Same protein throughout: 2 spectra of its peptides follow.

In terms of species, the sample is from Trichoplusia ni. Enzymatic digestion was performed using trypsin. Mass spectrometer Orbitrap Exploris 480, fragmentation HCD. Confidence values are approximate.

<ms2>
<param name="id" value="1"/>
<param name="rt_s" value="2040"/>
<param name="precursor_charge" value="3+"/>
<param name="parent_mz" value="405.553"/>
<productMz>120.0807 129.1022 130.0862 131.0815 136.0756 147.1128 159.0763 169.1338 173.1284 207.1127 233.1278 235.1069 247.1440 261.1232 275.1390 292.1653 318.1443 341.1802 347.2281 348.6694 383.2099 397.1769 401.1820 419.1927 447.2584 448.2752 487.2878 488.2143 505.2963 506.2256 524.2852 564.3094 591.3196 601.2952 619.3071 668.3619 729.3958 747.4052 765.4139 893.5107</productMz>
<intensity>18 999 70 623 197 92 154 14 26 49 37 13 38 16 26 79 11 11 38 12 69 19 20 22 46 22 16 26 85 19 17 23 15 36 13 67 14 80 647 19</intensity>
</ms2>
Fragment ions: {"147.1128": "y1 +K", "347.2281": "y3 +SI", "448.2752": "y4 +T", "505.2963": "y5 +G", "668.3619": "y6 +Y", "765.4139": "y7 +P", "383.2099": "y7(2+)", "893.5107": "y8 +K", "447.2584": "y8(2+)", "564.3094": "y10(2+) +AY", "159.0763": "b2 +SA", "129.1022": "y1-H2O", "130.0862": "y1-NH3", "487.2878": "y5-H2O", "747.4052": "y7-H2O", "131.0815": "a2", "207.1127": "internal-AY-CO", "233.1278": "internal-PY-CO", "235.1069": "internal-AY", "261.1232": "internal-PY", "292.1653": "internal-YK", "318.1443": "internal-PYG", "419.1927": "internal-PYGT", "506.2256": "internal-PYGTS", "619.3071": "internal-PYGTSI", "136.0756": "imm Y"}
Top hit: SAYKPYGTSIK 0.99

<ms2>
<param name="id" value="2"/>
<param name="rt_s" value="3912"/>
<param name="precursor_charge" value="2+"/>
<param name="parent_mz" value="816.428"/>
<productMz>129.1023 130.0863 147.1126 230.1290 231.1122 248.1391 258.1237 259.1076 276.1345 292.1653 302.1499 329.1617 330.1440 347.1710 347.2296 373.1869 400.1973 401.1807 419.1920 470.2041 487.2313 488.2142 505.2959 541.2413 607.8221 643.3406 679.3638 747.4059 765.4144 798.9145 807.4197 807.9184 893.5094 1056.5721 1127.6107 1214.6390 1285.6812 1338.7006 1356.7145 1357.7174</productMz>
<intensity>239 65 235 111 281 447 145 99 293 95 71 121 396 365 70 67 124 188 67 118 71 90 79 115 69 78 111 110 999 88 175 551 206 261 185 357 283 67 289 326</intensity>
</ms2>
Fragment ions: {"147.1126": "y1 +K", "347.2296": "y3 +SI", "505.2959": "y5 +GT", "765.4144": "y7 +PY", "893.5094": "y8 +K", "1056.5721": "y9 +Y", "1127.6107": "y10 +A", "1214.6390": "y11 +S", "607.8221": "y11(2+)", "1285.6812": "y12 +A", "643.3406": "y12(2+)", "1356.7145": "y13 +A", "276.1345": "b2 +QF", "347.1710": "b3 +A", "129.1023": "y1-H2O", "130.0863": "y1-NH3", "747.4059": "y7-H2O", "1338.7006": "y13-H2O", "258.1237": "b2-H2O", "259.1076": "b2-NH3", "329.1617": "b3-H2O", "330.1440": "b3-NH3", "400.1973": "b4-H2O", "401.1807": "b4-NH3", "487.2313": "b5-H2O", "488.2142": "b5-NH3", "248.1391": "a2", "807.4197": "precursor-H2O(2+)", "807.9184": "precursor-NH3(2+)", "292.1653": "internal-YK", "419.1920": "internal-PYGT", "1357.7174": "y13 M+1"}
Top hit: QFAASAYKPYGTSIK 0.99

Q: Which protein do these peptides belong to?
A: Digestive cysteine proteinase 2 (LOC113494464, A0A7E5VJZ2).

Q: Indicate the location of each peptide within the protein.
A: QFAASAYKPYGTSIK (70-84), SAYKPYGTSIK (74-84).

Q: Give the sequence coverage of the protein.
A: The sequence coverage is 15 of 553 residues, equal to 3%.